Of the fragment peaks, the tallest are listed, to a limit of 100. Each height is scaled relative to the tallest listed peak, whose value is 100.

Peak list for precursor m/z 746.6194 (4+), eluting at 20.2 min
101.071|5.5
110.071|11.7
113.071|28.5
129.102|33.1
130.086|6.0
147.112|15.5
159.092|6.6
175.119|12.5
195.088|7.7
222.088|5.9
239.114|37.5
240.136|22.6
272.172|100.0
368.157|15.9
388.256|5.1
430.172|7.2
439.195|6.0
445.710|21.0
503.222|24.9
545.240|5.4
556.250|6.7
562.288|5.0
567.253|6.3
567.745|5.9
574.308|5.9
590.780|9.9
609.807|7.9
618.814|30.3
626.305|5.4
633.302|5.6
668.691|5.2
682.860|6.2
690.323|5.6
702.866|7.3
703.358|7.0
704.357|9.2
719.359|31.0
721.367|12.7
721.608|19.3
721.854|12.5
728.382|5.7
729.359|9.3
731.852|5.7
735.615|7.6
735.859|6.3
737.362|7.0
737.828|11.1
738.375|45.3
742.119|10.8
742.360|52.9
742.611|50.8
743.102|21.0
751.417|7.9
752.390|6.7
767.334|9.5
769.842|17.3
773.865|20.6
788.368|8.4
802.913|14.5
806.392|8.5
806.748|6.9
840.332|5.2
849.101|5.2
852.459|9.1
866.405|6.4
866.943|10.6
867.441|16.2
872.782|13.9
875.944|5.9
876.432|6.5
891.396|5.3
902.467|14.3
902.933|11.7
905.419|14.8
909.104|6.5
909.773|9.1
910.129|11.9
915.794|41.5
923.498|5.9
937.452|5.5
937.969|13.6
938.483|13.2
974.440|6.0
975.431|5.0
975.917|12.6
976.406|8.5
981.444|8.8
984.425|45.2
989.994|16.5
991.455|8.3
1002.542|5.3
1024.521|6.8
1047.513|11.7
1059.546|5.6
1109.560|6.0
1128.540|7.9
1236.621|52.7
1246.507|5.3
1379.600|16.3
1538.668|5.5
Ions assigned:
147.11 → y1 +K
574.31 → y10^2
702.87 → y12^2 +QE
752.39 → y13^2 +V
802.91 → y14^2 +T
866.94 → y15^2 +Q
902.47 → y16^2 +A
937.97 → y17^2 +A
1059.55 → y19^2 +DK
849.10 → y23^3
872.78 → y24^3 +A
915.79 → y25^3 +E
721.37 → y26^4 +H
239.11 → b2 +TH
368.16 → b3 +E
439.20 → b4 +A
567.25 → b5 +Q
767.33 → b7 +AE
866.41 → b8 +V
981.44 → b9 +D
590.78 → b11^2 +KA
626.31 → b12^2 +A
690.32 → b13^2 +Q
129.10 → y1-H2O
130.09 → y1-NH3
731.85 → b14-H2O^2
742.12 → precursor-H2O^4
742.36 → precursor-NH3^4
101.07 → imm Q
110.07 → imm H
742.61 → precursor-NH3^4 M+1
867.44 → y15^2 M+1
Likeliest peptide: THEAQAEVDKAAQTVQETNNTRAETIK
Match confidence: good, 90%
PTMs: none
Molecular formula: C122H203N39O48
Calculated mass: 2982.4643 Da
Backbone bonds with an ion: 16 of 26
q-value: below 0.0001
Protein: Outer membrane chaperone Skp (OmpH) (Amuc_0405, B2UND1)
Observed mass: 2982.448 Da
Residues whose order the peaks leave open: A6-E7, Q16-E17, T18-I26

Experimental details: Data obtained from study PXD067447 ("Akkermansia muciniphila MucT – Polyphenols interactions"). Species sampled: Akkermansia muciniphila ATCC BAA-835. Recorded for this sample: strain: MucT (ATCC BAA-835); material: cells; medium: basal medium; treatment: vehicle control; time: 12 h. Cleavage enzyme: trypsin. The spectra come from Orbitrap Exploris 480, and fragmentation was by HCD.